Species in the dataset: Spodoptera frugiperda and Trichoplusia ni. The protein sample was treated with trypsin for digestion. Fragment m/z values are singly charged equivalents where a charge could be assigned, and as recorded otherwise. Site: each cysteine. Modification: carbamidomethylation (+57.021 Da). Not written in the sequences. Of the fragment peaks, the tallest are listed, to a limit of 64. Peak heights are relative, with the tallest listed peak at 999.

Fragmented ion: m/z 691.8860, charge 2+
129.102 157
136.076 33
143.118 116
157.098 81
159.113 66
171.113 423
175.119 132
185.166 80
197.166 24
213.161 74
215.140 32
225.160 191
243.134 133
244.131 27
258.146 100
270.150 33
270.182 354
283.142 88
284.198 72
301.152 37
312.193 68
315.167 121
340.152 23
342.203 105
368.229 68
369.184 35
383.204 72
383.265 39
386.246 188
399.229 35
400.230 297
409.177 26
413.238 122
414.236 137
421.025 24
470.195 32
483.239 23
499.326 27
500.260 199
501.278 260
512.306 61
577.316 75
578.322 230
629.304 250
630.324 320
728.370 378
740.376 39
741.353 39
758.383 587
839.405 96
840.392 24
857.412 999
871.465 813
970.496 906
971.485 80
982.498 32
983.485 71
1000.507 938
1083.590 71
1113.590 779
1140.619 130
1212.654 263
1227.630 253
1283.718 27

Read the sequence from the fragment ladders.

Precursor neutral mass is 1381.757 Da (m/z 691.8860, charge state 2+).

y ions read from the C-terminal end; the starting point is water plus a proton (19.018):
y1 175.119: +156.101 = R
y3 400.230: +225.111 = a gap that fits P + Q (order open)
y4 501.278: +101.048 = T
y5 630.324: +129.046 = E
y6 758.383: +128.059 = Q
y7 871.465: +113.082 = L/I
y8 1000.507: +129.042 = E
y9 1113.590: +113.083 = L/I
y10 1212.654: +99.064 = V
Last y ion to whole peptide (MH+): 170.11 = a gap that fits A + V, or G + L/I (order open)

Reading from the N-terminal end, the b series starts at a proton (1.007):
b2 171.113: +170.106 = a gap that fits A + V, or G + L/I (order open)
b3 270.182: +99.069 = V
b4 383.265: +113.083 = L/I
b5 512.306: +129.041 = E

That gives [gap 170.106]VLELQET[gap 225.111]R; these steps do not settle the rest. L stands for leucine or isoleucine, which have the same mass.

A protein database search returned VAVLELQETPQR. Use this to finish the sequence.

- VA: calculated 170.106, observed 170.106
- PQ: calculated 225.111, observed 225.111
Whole peptide: calculated 1381.757 Da, measured 1381.757.

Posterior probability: 99%
Ion assignments: a(2) (143.12), b(2) (171.11), y(1) (175.12), int VL-CO (185.17), int VL (213.16), int LE-CO (215.14), int LE (243.13), b(3) (270.18), int AVL (284.20), int VLE (342.20), y(3)-NH3 (383.20), b(4) (383.27), y(3) (400.23), int AVLE (413.24), y(4) (501.28), b(5) (512.31), y(5) (630.32), y(6)-H2O (740.38), y(6)-NH3 (741.35), y(6) (758.38), y(7) (871.47), y(8)-H2O (982.50), y(8)-NH3 (983.49), y(8) (1000.51), y(9) (1113.59), y(10) (1212.65)